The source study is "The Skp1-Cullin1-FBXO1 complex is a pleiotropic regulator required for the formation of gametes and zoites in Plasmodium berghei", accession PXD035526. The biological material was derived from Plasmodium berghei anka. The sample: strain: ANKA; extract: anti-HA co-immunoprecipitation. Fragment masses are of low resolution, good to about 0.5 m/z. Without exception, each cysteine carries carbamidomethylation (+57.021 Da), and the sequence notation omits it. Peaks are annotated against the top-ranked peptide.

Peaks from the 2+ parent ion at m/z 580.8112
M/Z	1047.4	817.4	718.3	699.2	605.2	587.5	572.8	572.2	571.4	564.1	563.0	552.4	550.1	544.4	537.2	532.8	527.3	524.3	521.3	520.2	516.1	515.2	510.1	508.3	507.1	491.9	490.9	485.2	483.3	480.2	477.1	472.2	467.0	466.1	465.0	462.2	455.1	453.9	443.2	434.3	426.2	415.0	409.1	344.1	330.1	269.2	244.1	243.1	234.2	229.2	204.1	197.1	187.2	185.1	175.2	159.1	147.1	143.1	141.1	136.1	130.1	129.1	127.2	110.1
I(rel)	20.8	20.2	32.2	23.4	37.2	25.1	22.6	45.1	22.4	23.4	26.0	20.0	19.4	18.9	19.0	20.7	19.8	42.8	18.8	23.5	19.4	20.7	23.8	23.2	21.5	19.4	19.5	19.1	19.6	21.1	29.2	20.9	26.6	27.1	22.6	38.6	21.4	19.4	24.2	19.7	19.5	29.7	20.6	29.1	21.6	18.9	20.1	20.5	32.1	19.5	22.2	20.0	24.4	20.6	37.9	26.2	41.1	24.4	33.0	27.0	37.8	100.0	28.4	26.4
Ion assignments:
147.1,y1 +K
234.2,y2 +S
477.1,y4 +NE
605.2,y5 +K
718.3,y6 +I
817.4,y7 +V
1047.4,y9 +N[+0.9840]D
524.3,y9++
229.2,b2 +LN[+0.9840]
344.1,b3 +D
443.2,b4 +V
129.1,y1-H2O
426.2,b4-NH3
572.2,p-H2O++
ID: LN[+0.9840]DVIKNESK
Match confidence: confident
Precursor error: -0.5 ppm | Explained intensity: 30% | Measured neutral mass: 1159.608 Da